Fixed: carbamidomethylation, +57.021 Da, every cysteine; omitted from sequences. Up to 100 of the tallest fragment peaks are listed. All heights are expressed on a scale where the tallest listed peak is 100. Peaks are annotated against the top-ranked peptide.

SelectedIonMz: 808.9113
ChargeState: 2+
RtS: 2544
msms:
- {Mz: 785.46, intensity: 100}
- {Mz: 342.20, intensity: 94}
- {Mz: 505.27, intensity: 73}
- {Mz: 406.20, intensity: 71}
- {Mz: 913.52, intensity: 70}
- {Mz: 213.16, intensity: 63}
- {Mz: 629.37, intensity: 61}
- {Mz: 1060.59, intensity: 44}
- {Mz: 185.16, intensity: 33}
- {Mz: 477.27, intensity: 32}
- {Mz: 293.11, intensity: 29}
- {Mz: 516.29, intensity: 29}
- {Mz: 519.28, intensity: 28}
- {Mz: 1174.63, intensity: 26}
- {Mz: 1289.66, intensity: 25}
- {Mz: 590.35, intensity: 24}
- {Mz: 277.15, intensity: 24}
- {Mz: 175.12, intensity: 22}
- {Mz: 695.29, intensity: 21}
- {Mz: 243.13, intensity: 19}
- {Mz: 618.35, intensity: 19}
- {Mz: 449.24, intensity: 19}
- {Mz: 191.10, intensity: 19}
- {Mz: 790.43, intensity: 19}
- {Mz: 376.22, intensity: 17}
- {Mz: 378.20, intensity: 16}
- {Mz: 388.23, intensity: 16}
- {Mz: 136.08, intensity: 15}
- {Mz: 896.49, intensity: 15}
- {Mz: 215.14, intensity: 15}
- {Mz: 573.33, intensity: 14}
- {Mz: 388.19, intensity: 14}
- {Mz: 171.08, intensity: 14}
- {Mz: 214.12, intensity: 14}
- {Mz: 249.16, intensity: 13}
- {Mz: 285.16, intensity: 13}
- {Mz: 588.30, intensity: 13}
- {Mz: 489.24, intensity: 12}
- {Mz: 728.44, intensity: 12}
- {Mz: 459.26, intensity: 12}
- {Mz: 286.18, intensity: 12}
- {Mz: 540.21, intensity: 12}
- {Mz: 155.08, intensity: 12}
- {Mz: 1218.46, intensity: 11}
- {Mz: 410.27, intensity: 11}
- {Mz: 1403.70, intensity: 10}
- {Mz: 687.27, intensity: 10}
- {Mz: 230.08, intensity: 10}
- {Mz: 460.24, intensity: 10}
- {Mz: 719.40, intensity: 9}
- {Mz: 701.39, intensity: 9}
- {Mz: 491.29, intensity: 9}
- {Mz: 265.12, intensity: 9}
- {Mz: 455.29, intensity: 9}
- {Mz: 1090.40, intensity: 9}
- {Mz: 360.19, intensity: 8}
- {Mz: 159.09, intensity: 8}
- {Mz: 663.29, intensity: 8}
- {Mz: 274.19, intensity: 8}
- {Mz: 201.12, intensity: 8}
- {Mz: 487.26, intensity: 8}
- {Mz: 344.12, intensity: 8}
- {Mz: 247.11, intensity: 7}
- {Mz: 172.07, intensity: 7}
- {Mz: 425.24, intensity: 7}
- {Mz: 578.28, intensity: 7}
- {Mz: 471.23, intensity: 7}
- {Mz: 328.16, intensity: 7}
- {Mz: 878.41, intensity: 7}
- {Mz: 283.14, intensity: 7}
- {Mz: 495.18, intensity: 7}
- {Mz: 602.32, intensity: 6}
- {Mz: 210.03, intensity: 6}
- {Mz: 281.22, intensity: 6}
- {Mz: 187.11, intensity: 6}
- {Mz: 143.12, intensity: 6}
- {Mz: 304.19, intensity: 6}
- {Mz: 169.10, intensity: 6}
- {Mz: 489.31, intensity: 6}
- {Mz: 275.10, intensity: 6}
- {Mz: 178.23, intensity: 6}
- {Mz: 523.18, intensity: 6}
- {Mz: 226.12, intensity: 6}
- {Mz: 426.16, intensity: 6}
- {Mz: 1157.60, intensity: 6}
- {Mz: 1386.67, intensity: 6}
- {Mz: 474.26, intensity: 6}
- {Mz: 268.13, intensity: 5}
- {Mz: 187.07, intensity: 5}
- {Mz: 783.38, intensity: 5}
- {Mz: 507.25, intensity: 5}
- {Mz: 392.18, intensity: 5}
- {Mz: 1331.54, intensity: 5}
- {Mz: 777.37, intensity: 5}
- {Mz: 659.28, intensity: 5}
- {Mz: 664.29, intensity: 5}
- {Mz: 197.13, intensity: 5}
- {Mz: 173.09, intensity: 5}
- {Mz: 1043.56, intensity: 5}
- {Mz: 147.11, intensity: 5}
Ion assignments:
| m/z | ion |
|---|---|
| 175.12 | y1 |
| 214.12 | b3 |
| 274.19 | y2 |
| 285.16 | int(QGV) |
| 328.16 | b4 |
| 344.12 | int(NDN) |
| 388.23 | y3 |
| 426.16 | b5-NH3 |
| 516.29 | y4 |
| 540.21 | b6-NH3 |
| 629.37 | y5 |
| 687.27 | b7-NH3 |
| 728.44 | y6 |
| 785.46 | y7 |
| 896.49 | y8-NH3 |
| 913.52 | y8 |
| 1043.56 | y9-NH3 |
| 1060.59 | y9 |
| 1157.60 | y10-NH3 |
| 1174.63 | y10 |
| 1289.66 | y11 |
| 1386.67 | y12-NH3 |
| 1403.70 | y12 |
Likeliest peptide: GGVNDNFQGVLQNVR (0.99)
Molecular formula: C68H109N23O23; Calculated mass: 1615.8067 Da; Share of listed intensity explained: 32%; Bond coverage: 12 of 14; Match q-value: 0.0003; Taxon: Homo sapiens

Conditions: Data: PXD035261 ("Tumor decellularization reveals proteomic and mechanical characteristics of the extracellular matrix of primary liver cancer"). The analysed material came from Homo sapiens. The protein sample was treated with trypsin for digestion. Mass spectrometer: Orbitrap Fusion Lumos. Fragmentation method: HCD.